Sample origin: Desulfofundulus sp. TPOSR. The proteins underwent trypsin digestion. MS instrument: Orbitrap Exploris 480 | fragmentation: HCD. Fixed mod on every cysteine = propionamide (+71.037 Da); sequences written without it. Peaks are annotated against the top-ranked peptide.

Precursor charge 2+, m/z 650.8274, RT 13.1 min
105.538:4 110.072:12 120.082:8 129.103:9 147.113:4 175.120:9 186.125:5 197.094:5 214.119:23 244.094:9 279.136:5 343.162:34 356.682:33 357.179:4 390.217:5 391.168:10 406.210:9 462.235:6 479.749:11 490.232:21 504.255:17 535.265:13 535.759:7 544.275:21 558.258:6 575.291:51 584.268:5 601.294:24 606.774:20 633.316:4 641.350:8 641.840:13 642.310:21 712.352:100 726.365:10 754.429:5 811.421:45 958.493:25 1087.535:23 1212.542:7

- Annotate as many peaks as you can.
  y1 = 175.120, y3 = 390.217, y4 = 504.255, y5 = 575.291, y6 = 712.352, y6(2+) = 356.682, y7 = 811.421, y7(2+) = 406.210, y8 = 958.493, y8(2+) = 479.749, y9 = 1087.535, y9(2+) = 544.275, y10(2+) = 601.294, b2 = 214.119, b3 = 343.162, b4 = 490.232, b6 = 726.365, y9-H2O(2+) = 535.265, y9-NH3(2+) = 535.759, b2-NH3 = 197.094, a2 = 186.125, a4 = 462.235, parent-NH3(2+) = 642.310, int(NE) = 244.094, imm(H) = 110.072, imm(F) = 120.082

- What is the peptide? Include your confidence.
  VNEFVHANSQR, 99%

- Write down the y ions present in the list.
  y1, y3, y4, y5, y6, y7, y8, y9 and y10.

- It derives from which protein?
  CO-methylating acetyl-CoA synthase (SAMN02745219_00980, A0A1M6DN89, Desulfofundulus thermosubterraneus), residues 570 to 580 (other genes whose proteins hold it: 1).